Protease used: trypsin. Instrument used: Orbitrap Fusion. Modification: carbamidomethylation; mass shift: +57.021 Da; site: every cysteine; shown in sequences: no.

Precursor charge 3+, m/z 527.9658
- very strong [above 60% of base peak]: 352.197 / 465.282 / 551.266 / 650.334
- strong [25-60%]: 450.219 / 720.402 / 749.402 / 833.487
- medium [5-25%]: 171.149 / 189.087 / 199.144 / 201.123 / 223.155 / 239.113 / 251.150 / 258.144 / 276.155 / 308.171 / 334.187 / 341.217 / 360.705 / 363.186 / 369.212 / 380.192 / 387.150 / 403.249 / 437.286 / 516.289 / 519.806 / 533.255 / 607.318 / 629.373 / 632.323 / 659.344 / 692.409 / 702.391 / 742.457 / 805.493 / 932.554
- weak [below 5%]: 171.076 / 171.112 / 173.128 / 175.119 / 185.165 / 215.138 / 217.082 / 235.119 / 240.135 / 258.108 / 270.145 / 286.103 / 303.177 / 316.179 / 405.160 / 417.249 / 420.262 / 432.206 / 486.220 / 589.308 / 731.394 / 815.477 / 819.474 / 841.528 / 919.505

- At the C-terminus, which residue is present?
  K (lysine).

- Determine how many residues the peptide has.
  15 residues long.

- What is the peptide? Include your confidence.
  ITHIPTGIVVTSSEK - 0.99

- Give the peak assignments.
  internal-TS-H2O: 171.076
internal-GI: 171.112
internal-VV-CO: 171.149
internal-VT-CO: 173.128
internal-TS: 189.087
internal-VV: 199.144
internal-VT: 201.123
b2: 215.138
internal-SE: 217.082
internal-HI-CO: 223.155
internal-TH: 239.113
internal-HI: 251.150
y2-H2O: 258.144
y2: 276.155
b3-H2O: 334.187
b3: 352.197
b7++: 360.705
y3: 363.186
internal-IPTG: 369.212
internal-TSSE: 405.160
b8++: 417.249
y4-H2O: 432.206
a4: 437.286
y4: 450.219
b4: 465.282
y5-H2O: 533.255
y5: 551.266
y6-H2O: 632.323
y6: 650.334
a7: 692.409
b7-H2O: 702.391
b7: 720.402
y7-H2O: 731.394
y7: 749.402
a8: 805.493
b8-H2O: 815.477
b8: 833.487
y9: 919.505
b9: 932.554

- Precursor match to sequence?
  The calculated value is m/z 527.9664, and the resulting error is -1.1 ppm.